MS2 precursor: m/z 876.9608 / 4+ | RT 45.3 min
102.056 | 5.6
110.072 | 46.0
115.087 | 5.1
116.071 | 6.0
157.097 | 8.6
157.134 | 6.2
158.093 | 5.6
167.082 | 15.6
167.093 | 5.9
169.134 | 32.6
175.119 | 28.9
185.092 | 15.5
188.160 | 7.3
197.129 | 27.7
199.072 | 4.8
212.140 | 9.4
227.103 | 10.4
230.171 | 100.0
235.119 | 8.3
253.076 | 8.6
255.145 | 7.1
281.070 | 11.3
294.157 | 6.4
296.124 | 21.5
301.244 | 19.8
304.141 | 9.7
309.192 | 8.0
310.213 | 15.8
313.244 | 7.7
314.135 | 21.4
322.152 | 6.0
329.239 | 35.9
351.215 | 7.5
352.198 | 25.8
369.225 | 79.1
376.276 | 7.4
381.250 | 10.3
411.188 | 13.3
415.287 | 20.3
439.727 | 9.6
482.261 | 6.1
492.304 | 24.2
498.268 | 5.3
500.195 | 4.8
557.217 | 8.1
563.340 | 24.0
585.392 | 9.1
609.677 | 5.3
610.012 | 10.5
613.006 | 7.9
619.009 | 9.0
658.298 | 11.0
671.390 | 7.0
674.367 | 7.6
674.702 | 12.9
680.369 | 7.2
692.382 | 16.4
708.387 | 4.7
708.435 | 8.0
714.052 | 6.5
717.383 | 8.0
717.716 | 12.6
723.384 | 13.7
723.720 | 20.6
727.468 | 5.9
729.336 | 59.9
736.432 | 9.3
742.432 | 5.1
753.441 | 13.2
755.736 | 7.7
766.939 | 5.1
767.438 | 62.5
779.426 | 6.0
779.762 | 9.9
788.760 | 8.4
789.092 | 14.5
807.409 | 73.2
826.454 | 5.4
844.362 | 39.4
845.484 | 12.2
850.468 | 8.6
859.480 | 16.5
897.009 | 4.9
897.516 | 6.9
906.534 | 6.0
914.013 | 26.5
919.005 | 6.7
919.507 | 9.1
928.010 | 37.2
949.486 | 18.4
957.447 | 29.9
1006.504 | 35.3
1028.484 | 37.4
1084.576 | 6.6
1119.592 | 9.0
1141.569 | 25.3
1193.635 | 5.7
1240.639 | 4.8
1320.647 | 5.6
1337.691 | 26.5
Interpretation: (+229.16)-VYAEN(+0.98)AAGIGK(+229.16)PSHPSEPVLAIDAC(+57.02)EPPR [0.99]
Precursor error: +0.5 ppm
Matched intensity: 80%
Bonds covered: 23 of 28
Organism: Mus musculus
Fragment ions:
whole tag	230.17
y3	369.23
b5	807.41
b11^2+	767.44
y6	729.34
imm H	110.07
y7	844.36
y9	1028.48
b14^2+	928.01
b1	329.24
b8	1006.50
int PV-28	169.13
y8	957.45
y1	175.12
int PV	197.13
y12	1337.69
y3-17	352.20
y10	1141.57
b2	492.30
b3	563.34
int PSE-18	296.12
int PSE	314.14
b17^3+ 13C	723.72
int GK(+229.16)	415.29
a1	301.24
b7	949.49
b13^2+	859.48
b4	692.38
int PVL	310.21
int PS-18	167.08
int PS	185.09
b19^3+ 13C	789.09
b17^3+	723.38
int PSEP	411.19
y5	658.30
int EP	227.10
int PVLA	381.25
int PSH-18	304.14
b14-18^2+ 13C	919.51
int GIGK(+229.16)	585.39
b14^3+	619.01
b9	1119.59
int PS-28	157.10
b13-18^2+	850.47
b19^3+	788.76
int HP	235.12
b18^3+	755.74
b4-18	674.37
y3-18	351.22
b16^3+	680.37
y2-17	255.15
b14-18^2+	919.01
b17^2+	1084.58
int PSH	322.15
y20^2+	1193.64
imm E	102.06
y1-17	158.09
b20^3+	826.45
y4	498.27
y11	1240.64

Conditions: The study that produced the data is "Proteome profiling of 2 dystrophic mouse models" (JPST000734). Organism of origin: Mus musculus. Conditions of this sample: strain: C57BL/6 background; material: tibialis anterior muscle; health: mixed: healthy and Duchenne muscular dystrophy models; time: 16 weeks of age; multiplexed genotypes: wild type, mdx, mdx52 (3 mice each); fraction: IEF fraction 47. The protease used was trypsin. Instrument = Q Exactive; fragmentation = HCD.